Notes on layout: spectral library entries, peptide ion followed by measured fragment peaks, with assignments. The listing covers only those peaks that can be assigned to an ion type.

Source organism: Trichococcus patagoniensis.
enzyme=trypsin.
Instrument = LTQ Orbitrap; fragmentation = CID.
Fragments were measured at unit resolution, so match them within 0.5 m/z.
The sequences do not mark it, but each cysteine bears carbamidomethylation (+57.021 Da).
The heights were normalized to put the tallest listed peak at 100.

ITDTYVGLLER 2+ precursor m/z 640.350
417.2	29	y3
430.8	78	b4
570.1	18	y5-NH3
587.1	64	y5
593.9	84	b5
631.3	77	p-H2O++
669.2	20	y6-NH3
686.3	61	y6
863.3	100	b8
1065.3	48	y9
Assignment confidence: almost certain, 99%

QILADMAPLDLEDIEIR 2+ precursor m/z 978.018
426.1	5	b4
524.0	4	b5-NH3
645.2	4	y5
655.0	9	b6-NH3
672.3	10	b6
715.3	7	a7
725.2	7	b7-H2O
726.1	22	b7-NH3
743.1	24	b7
774.1	9	y6
968.9	18	p-H2O++
1194.5	4	y10-H2O
1212.5	100	y10
1213.6	30	y10 iso1
1265.7	5	y11-H2O
1283.8	44	y11
1284.6	8	y11 iso1
1310.4	4	b12
1414.6	13	y12
1529.5	12	y13
1538.4	6	b14
Assignment confidence: almost certain, 99%